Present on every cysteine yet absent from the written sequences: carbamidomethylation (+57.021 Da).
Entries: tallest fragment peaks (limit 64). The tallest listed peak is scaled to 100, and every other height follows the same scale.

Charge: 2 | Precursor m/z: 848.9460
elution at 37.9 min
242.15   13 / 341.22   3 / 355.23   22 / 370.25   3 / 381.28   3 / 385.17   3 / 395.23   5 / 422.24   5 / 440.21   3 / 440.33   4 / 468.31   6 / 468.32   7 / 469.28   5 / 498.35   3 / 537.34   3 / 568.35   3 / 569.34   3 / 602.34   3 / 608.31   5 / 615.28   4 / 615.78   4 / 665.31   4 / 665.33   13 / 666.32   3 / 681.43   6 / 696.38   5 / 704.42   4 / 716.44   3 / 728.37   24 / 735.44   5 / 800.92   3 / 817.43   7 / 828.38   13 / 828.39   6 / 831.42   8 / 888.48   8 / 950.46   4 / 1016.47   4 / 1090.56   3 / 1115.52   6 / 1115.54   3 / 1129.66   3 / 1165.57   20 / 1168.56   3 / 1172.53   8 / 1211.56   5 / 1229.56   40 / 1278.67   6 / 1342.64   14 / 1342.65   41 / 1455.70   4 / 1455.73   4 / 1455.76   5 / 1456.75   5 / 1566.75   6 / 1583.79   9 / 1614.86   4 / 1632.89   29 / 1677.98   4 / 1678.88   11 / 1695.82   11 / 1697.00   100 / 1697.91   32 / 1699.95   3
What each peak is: y3 +M[Oxidation]KK (422.24); y5 +GE (608.31); y6 +G (665.33); y7 +Y (828.39); y9 +TW (1115.52); y10 +G (1172.53); y11 +G (1229.56); y11²⁺ (615.28); y12 +I (1342.65); y13 +I (1455.73); y13²⁺ (728.37); y14 +Q (1583.79); b2 +LQ (242.15); b3 +I (355.23); b4 +I (468.31); y11-H2O (1211.56); y14-NH3 (1566.75); IIGG internal (341.22); y11²⁺+i (615.78); y13+i (1456.75)
Best match: LQIIGGTWYGGEM[Oxidation]KK
Certainty: high
Modifications: oxidation on M13 | Elemental formula: C77H121N19O22S | Calculated monoisotopic mass: 1695.8654 Da | Mass error: +7.1 ppm | Bonds covered: 10 of 14 | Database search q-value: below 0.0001 | Order not fixed by the main ion series: T7-W8, G11-E12, M13-K15

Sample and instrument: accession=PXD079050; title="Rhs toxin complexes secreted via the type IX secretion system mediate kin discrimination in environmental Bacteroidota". The biological material was derived from Chryseobacterium nematophagum. The sample: material: culture supernatant (secreted proteins); time: overnight culture; extract: TCA precipitation. Proteins were digested with trypsin. Spectrometer: timsTOF HT.